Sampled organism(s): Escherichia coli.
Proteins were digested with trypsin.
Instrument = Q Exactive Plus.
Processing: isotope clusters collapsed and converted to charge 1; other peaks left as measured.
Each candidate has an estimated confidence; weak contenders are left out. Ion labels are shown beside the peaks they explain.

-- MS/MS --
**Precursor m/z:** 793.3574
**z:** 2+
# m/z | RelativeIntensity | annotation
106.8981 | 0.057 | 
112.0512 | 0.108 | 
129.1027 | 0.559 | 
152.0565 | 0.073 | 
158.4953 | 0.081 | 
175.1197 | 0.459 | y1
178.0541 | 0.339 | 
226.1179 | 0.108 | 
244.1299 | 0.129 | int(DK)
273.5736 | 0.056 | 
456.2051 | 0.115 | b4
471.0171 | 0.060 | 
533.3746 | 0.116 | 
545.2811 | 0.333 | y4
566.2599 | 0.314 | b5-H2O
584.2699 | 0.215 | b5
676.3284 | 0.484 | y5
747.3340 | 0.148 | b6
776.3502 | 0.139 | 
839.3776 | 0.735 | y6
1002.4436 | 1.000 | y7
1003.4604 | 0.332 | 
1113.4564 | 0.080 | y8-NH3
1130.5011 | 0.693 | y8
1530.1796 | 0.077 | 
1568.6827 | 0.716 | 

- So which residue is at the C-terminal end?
  R = arginine.

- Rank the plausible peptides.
  1. (-17.03)-QTDKQYYMNQQR (secure, 99%)

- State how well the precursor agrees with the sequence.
  The theoretical value, m/z 793.3568, yields a relative error of +0.7 ppm.